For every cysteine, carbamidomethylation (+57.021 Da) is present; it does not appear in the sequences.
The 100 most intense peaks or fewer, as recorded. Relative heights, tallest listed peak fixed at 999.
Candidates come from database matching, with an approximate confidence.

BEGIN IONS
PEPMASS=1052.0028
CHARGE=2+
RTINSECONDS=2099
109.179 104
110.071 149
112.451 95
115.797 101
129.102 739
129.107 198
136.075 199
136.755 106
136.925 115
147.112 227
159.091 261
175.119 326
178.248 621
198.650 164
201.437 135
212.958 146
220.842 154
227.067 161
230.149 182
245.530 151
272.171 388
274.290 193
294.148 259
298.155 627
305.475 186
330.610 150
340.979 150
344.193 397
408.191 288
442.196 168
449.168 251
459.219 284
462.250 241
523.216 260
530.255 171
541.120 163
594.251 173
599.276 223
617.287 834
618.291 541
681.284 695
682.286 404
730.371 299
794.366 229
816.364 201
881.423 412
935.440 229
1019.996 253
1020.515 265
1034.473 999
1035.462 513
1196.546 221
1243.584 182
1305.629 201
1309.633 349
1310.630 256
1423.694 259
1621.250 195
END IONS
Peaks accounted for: 129.102 y1-H2O | 136.075 immonium Y | 147.112 y1 | 159.091 immonium W | 230.149 y2-CH4SO | 294.148 y2 | 298.155 b2-NH3 | 344.193 y3-CH4SO | 408.191 y3 | 459.219 y4-CH4SO | 462.250 b3 | 523.216 y4 | 530.255 y5-CH4SO | 594.251 y5 | 617.287 y6-CH4SO | 618.291 y6-CH4SO M+1 | 681.284 y6 | 682.286 y6 M+1 | 730.371 y7-CH4SO | 794.366 y7 | 1019.996 precursor-CH4SO++ | 1196.546 b11 | 1309.633 b12 | 1310.630 b12 M+1
Interpretation: KWFGTNGNGAYLISADNM(+15.99)K (99%)
Chemical formula: C93H139N25O29S | Calculated monoisotopic mass: 2101.9891 Da | Precursor error: +0.9 ppm | Share of listed intensity explained: 51% | Backbone bonds with an ion: 9 of 18 | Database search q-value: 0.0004 | Precursor neutral mass: 2101.991 Da | Order not fixed by the main ion series: K1-F3, G4-Y11

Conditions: Organism(s): Prevotella intermedia ATCC 25611 = DSM 20706. Sample details: strain: ATCC 25611. Proteolysis: trypsin. Instrument used: Orbitrap Fusion Lumos.